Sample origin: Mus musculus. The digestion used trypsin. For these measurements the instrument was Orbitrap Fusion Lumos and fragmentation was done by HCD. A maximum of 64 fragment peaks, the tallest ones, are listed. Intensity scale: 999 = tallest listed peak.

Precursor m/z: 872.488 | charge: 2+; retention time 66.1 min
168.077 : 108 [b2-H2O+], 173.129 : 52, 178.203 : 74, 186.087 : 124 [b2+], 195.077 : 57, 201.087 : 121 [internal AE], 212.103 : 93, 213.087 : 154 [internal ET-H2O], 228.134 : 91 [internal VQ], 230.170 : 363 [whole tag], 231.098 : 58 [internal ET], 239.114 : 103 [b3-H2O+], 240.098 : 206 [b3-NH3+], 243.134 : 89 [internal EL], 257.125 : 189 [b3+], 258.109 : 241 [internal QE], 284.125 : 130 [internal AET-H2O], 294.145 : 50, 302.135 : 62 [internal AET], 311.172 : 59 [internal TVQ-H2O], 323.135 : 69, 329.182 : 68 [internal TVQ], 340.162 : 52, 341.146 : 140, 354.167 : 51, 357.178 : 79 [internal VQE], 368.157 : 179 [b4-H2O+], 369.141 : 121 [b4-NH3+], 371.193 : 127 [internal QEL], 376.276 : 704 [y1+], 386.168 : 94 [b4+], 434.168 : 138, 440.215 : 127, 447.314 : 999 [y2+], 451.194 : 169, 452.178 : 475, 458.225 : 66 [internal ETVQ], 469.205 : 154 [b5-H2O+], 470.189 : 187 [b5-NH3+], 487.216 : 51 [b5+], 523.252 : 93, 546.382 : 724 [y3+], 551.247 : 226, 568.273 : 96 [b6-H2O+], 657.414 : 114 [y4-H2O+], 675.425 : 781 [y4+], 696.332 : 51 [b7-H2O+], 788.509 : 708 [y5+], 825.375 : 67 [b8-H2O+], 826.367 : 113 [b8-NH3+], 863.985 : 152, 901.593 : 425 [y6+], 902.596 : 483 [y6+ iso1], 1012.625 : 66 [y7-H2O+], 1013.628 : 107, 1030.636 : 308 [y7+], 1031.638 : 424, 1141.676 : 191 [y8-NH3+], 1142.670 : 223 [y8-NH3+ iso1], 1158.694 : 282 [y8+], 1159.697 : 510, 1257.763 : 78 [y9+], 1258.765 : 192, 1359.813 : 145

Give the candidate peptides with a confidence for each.
QGAETVQELLEVAK[TMT6plex]
Certainty: 99%
Competing matches: -